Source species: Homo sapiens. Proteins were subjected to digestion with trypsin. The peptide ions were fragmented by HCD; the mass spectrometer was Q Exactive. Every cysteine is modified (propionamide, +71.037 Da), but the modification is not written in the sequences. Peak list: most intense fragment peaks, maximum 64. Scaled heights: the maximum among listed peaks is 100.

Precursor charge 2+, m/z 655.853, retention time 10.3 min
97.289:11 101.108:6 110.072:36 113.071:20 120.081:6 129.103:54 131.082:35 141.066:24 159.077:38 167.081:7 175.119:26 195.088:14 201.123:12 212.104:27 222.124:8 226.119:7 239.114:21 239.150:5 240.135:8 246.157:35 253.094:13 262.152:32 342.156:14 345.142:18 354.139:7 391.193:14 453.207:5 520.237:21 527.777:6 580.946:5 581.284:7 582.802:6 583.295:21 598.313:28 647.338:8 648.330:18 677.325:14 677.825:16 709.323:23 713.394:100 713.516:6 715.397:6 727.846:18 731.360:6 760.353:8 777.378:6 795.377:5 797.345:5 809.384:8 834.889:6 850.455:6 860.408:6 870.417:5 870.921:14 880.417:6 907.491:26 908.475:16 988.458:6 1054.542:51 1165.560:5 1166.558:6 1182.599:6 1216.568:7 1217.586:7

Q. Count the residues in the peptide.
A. Length: 11 residues.

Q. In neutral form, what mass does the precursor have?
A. First m/z − 1.00728, then × 2: 1309.691 Da.

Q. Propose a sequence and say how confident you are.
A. KQFGHPQIEAR
Conf.: 0.99

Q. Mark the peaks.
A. 101.108 is a1; 110.072 is immonium H; 120.081 is immonium F; 175.119 is y1; 239.150 is b2-H2O; 240.135 is b2-NH3; 246.157 is y2; 342.156 is internal FGH; 527.777 is y9++; 581.284 is b5-NH3; 582.802 is y10-H2O++; 583.295 is y10-NH3++; 598.313 is b5; 647.338 is precursor-NH3++; 713.394 is y6; 850.455 is y7; 1054.542 is y9; 1182.599 is y10
Likely co-fragmented peptide: GTADVTHDLQEM(+15.99)KEESR (3+), giving 159.077 is b2; 262.152 is y2; 345.142 is b4; 391.193 is y3; 520.237 is y4; 648.330 is y5; 797.345 is b8; 1165.560 is y9